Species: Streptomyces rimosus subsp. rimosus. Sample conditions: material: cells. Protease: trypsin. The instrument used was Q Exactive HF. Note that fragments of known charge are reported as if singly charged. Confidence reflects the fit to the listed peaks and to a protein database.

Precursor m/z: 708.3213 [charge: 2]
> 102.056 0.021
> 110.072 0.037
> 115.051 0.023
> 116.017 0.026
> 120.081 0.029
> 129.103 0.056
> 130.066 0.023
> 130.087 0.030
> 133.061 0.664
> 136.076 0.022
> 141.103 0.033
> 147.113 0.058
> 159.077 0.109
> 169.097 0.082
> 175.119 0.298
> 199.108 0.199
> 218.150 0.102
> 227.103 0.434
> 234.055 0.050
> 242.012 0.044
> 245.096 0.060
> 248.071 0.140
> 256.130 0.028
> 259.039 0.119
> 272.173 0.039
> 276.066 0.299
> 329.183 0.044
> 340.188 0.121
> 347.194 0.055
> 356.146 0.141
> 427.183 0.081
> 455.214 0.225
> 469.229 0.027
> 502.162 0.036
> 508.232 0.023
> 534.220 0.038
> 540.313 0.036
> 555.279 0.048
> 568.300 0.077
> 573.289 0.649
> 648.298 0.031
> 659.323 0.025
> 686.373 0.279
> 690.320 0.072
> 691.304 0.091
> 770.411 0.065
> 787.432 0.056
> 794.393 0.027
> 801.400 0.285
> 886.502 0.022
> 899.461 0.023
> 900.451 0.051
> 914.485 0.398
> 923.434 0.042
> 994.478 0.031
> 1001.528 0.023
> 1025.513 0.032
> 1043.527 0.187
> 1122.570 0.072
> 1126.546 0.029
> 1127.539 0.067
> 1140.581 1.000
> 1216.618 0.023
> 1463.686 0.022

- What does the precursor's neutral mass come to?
  A neutral mass of 1414.628 Da follows from (m/z − 1.00728) × 2.

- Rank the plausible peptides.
  - DC(+57.02)PELDLPEEAK (confidence 99%)

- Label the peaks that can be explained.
  102.056 [imm E], 129.103 [y1-H2O], 130.087 [y1-NH3], 147.113 [y1], 199.108 [int(PE-CO)], 218.150 [y2], 227.103 [int(PE)], 248.071 [a2], 276.066 [b2], 329.183 [y3-H2O], 340.188 [int(PEL)], 347.194 [y3], 356.146 [int(PEE)], 427.183 [int(PEEA)], 455.214 [int(PELD)], 469.229 [int(LPEE)], 502.162 [b4], 555.279 [y5-H2O], 568.300 [int(PELDL)], 573.289 [y5], 686.373 [y6], 801.400 [y7], 914.485 [y8], 1025.513 [y9-H2O], 1043.527 [y9], 1122.570 [y10-H2O], 1140.581 [y10]

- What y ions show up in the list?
  y1, y2, y3, y5, y6, y7, y8, y9 and y10.

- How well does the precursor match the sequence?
  The error is -0.4 ppm relative to the theoretical m/z of 708.3216.

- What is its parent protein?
  Ribosomal silencing factor RsfS (rsfS, A0ABY3Z6R8), residues 131 to 142.

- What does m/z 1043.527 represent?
  For m/z 1043.527, the assignment is y9: the last 9 residues (ELDLPEEAK), charge 1+.